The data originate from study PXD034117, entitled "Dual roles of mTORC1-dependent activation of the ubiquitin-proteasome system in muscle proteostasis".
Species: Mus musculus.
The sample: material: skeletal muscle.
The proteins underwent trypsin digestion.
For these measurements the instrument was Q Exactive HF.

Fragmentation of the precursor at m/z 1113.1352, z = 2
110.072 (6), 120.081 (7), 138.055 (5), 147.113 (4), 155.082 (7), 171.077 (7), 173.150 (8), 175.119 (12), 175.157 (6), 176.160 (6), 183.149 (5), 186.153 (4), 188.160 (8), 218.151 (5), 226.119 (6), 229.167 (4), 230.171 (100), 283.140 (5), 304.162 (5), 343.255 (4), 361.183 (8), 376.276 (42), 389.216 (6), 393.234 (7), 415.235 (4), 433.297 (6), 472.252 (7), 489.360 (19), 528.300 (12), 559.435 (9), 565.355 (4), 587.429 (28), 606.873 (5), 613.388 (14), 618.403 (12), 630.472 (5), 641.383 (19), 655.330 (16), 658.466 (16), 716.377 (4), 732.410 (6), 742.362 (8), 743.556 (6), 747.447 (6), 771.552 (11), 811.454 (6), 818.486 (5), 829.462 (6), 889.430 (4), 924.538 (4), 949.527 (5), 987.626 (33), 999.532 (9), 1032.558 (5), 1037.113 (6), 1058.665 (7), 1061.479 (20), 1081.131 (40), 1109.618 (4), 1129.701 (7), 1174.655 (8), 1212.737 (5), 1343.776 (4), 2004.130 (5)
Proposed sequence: [TMT6plex]-K[TMT6plex]AITDAAM[Oxidation]MAEELK[TMT6plex] (prob. 0.95)
Modified residues: a TMT 6/10/11-plex tag on the N-terminus, a TMT 6/10/11-plex tag on K1, oxidation on M8 and a TMT 6/10/11-plex tag on K14 | Chemical formula: C88[13C]12H172N19[15N]3O29S2 | Monoisotopic mass: 2224.2416 Da | Cleavages seen: 12 of 13 | Measured neutral mass: 2224.256 Da
Labelled peaks:
110.072 6 ?
120.081 7 ?
138.055 5 ?
147.113 4 ?
155.082 7 ?
171.077 7 ?
173.150 8 ?
175.119 12 ?
175.157 6 ?
176.160 6 ?
183.149 5 ?
186.153 4 ?
188.160 8 ?
218.151 5 ?
226.119 6 ?
229.167 4 ?
230.171 100 cleaved tag
283.140 5 ?
304.162 5 ?
343.255 4 ?
361.183 8 ?
376.276 42 y1
389.216 6 ?
393.234 7 ?
415.235 4 ?
433.297 6 ?
472.252 7 ?
489.360 19 y2
528.300 12 ?
559.435 9 a1
565.355 4 b7^2
587.429 28 b1
606.873 5 ?
613.388 14 ?
618.403 12 y3
630.472 5 a2
641.383 19 ?
655.330 16 ?
658.466 16 b2
716.377 4 ?
732.410 6 ?
742.362 8 ?
743.556 6 a3
747.447 6 y4
771.552 11 b3
811.454 6 ?
818.486 5 y5
829.462 6 ?
889.430 4 ?
924.538 4 ?
949.527 5 y6
987.626 33 b5
999.532 9 ?
1032.558 5 y7-CH4SO
1037.113 6 ?
1058.665 7 b6
1061.479 20 ?
1081.131 40 precursor-CH4SO^2
1109.618 4 ?
1129.701 7 b7
1174.655 8 ?
1212.737 5 b8-CH4SO
1343.776 4 b9-CH4SO
2004.130 5 ?